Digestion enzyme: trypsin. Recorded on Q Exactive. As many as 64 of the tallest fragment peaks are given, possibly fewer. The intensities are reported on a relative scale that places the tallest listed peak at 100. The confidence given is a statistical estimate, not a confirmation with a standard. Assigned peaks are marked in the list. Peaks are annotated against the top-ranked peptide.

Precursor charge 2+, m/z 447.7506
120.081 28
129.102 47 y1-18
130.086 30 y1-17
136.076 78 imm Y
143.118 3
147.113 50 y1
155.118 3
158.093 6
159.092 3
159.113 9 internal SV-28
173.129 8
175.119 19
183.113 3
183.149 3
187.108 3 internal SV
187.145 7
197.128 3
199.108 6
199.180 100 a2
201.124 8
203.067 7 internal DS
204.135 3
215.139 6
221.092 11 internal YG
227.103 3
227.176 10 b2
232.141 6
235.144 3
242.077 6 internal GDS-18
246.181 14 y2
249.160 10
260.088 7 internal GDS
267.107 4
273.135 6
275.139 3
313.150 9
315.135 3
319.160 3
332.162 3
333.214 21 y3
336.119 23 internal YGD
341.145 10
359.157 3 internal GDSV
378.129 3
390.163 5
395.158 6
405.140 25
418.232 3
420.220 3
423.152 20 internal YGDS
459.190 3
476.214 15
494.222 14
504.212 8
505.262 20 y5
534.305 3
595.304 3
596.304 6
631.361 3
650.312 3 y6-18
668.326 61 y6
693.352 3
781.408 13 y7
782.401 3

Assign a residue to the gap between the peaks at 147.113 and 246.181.
Difference 99.068, in line with valine (V) (residue mass 99.068).

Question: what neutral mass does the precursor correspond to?
In daltons, 893.487, from (m/z − 1.00728) × 2.

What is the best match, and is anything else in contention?
1) IIYGDSVK	0.99